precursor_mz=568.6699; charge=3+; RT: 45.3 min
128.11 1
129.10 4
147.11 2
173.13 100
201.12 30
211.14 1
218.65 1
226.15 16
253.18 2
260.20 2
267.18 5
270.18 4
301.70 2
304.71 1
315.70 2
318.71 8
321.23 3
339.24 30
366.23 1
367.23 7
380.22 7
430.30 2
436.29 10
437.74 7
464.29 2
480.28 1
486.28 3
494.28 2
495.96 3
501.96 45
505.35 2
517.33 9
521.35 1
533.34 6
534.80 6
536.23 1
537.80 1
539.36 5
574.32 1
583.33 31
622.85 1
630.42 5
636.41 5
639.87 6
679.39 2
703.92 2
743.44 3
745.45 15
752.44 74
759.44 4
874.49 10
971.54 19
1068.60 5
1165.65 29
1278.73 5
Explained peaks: 147.11 is y1 +K, 260.20 is y2 +L, 430.30 is y4 +GI, 517.33 is y5 +S, 630.42 is y6 +I, 745.45 is y7 +D, 874.49 is y8 +E, 971.54 is y9 +P, 486.28 is y9^2, 1068.60 is y10 +P, 534.80 is y10^2, 1165.65 is y11 +P, 583.33 is y11^2, 1278.73 is y12 +L, 639.87 is y12^2, 703.92 is y13^2 +K, 752.44 is y14^2 +P, 501.96 is y14^3, 201.12 is b2 +SI, 539.36 is b5 +PKL, 270.18 is b5^2, 636.41 is b6 +P, 318.71 is b6^2, 367.23 is b7^2 +P, 480.28 is b9^2 +PE, 537.80 is b10^2 +D, 129.10 is y1-18, 574.32 is y11-18^2, 743.44 is y14-18^2, 521.35 is b5-18, 173.13 is a2, 211.14 is internal-IP, 226.15 is internal-PK, 339.24 is internal-IPK, 436.29 is internal-PKLP, 533.34 is internal-PKLPP, 536.23 is internal-PPPED
First choice: SIPKLPPPEDISGILK
P(correct): 99%
Monoisotopic mass: 1702.9869 Da; Precursor error: +0.6 ppm; Matched intensity: 91%; Residues the ladder does not order: S1-I2, G13-I14

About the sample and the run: Sample details: run type: standard. Fragmentation was done with HCD. No biological sample was used; the peptides were synthesised.